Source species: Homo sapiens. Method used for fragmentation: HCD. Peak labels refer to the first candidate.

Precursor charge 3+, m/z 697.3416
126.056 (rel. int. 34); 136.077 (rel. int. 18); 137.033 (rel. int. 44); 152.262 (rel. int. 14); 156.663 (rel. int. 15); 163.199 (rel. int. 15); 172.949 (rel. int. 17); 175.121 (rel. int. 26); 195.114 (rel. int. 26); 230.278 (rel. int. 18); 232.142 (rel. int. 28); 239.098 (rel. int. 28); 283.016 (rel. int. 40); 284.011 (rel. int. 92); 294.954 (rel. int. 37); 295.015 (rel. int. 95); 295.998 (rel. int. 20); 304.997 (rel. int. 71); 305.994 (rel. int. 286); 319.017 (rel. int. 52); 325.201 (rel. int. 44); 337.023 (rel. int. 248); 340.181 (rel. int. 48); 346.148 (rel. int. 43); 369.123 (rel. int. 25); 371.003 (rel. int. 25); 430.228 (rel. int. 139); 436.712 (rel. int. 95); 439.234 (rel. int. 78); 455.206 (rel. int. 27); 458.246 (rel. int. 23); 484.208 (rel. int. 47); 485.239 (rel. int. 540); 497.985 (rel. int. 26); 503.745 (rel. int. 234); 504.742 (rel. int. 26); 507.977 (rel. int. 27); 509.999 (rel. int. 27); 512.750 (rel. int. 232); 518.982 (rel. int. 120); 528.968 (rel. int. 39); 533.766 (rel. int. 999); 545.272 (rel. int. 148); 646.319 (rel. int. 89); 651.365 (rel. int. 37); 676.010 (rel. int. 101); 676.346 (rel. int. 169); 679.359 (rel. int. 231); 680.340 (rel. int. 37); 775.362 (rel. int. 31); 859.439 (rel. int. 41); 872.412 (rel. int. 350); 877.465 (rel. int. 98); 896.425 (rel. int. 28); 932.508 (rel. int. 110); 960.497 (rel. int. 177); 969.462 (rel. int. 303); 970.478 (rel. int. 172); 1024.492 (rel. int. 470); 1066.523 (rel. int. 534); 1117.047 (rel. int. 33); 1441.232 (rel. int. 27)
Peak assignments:
y1 +R 175.121
y2 +G 232.142
y5 +PSE 545.272
y6 +T 646.319
y7 +E 775.362
y8 +P 872.412
y8^2 436.712
y9 +P 969.462
y9^2 485.239
y10 +P 1066.523
y10^2 533.766
b3 +PAR 325.201
b6 +PQE 679.359
b6^2 340.181
b8 +PT 877.465
b8^2 439.234
b9 +M[+15.9949] 1024.492
b9^2 512.750
b8-18 859.439
b8-18^2 430.228
b9-64 960.497
b9-18^2 503.745
a6 651.365
precursor-64^3 676.010
internal-PP 195.114
internal-PTM[+15.9949] 346.148
precursor-64^3 isotope 676.346
Best hit: PARPQEPTM[+15.9949]PPPETPSEGR
Est. probability: 99%
Lower-ranked matches: none
Mods: oxidation on M9 | Matched intensity: 73% | Bonds covered: 11 of 18 | Source protein: Protein PML (PML, P29590) | Protein positions: 15-33 | Residues whose order the peaks leave open: P1-R3, P4-E6, P7-T8, P15-E17